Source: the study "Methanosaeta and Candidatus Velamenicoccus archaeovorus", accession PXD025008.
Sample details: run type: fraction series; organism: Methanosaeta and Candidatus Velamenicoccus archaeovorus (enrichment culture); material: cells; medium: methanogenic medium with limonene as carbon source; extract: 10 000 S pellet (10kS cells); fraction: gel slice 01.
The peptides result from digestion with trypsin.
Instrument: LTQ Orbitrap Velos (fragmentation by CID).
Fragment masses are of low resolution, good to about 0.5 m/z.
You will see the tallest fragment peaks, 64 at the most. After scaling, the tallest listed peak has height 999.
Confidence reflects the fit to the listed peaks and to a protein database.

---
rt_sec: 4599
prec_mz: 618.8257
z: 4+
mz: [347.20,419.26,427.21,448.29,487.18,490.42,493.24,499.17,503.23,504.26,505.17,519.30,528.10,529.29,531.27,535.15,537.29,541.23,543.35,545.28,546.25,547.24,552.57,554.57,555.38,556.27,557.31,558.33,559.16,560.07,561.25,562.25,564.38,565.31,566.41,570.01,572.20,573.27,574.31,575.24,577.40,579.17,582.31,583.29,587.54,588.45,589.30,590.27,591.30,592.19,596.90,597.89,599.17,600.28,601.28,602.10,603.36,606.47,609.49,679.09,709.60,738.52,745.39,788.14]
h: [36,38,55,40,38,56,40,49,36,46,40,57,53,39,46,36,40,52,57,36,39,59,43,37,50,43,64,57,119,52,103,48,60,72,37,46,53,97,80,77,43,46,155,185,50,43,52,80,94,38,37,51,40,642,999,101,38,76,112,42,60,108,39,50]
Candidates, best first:
1. EMLAPTAAIVGMGLADSVALITDGR 90%
PTMs: none; Monoisotopic mass: 2471.2764 Da; Mass error: -1.1 ppm; Backbone bonds with an ion: 6 of 24; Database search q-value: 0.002
Assignments: 347.20: y3; 448.29: y4; 559.16: y11++; 561.25: y5; 562.25: y5 M+1; 738.52: y15++; 745.39: y7